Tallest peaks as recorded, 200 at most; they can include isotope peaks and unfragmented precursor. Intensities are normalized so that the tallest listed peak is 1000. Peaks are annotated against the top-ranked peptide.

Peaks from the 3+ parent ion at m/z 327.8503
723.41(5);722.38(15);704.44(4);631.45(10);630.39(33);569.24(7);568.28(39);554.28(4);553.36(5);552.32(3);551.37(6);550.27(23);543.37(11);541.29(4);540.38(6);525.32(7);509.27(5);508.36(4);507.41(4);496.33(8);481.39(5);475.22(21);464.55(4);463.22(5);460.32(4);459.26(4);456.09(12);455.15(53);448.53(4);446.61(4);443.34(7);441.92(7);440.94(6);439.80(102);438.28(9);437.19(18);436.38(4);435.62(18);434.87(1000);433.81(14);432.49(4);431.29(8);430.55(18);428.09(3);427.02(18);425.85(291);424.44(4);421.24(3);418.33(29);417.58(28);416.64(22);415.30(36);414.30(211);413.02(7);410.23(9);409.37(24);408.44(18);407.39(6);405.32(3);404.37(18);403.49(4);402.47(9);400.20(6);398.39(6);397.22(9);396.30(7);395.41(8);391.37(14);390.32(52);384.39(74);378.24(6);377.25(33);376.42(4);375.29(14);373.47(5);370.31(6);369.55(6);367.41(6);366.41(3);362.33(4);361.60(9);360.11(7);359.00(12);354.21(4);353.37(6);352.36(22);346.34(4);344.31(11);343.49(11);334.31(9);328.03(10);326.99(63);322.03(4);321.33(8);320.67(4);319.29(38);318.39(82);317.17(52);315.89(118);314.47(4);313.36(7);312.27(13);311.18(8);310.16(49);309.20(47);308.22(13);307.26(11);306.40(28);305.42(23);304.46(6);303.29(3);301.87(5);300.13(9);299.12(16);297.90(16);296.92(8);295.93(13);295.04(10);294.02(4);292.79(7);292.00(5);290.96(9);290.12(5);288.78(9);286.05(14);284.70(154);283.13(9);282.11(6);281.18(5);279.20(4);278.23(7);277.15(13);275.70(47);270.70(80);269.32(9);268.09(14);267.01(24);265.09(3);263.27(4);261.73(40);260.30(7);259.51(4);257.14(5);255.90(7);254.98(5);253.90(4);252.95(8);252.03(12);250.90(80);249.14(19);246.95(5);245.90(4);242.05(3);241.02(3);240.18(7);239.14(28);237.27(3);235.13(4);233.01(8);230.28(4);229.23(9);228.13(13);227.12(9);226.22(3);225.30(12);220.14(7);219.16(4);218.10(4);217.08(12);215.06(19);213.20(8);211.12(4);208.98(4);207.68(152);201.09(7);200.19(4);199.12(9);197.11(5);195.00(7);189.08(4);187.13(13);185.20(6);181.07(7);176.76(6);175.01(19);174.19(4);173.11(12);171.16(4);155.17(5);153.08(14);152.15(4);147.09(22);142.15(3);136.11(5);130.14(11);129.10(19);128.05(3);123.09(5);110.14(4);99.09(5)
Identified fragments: 434.87 [y8 2+], 425.85 [y8-H2O 2+], 414.30 [y4], 284.70 [b5 2+], 207.68 [y4 2+], 315.89 [y6 2+], 384.39 [y7 2+], 317.17 [y3], 568.28 [b5], 415.30 [y4 isotope], 630.39 [y6], 418.33 [b8 2+], 550.27 [b5-H2O], 147.09 [y1], 352.36 [b3], 631.45 [y6 isotope], 569.24 [b5 isotope], 353.37 [b3 isotope], 551.37 [b5-H2O isotope]
Candidate sequences:
1. ITHSEPGIK (confidence 99%)
Formula: C43H72N12O14
Precursor mass error: -0.0 ppm
Explained intensity: 51%

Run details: Proteins were cut into peptides with trypsin. Instrument used: LTQ Orbitrap Velos. Fragmentation used: CID. MS2 resolution: low (0.5 m/z tolerance).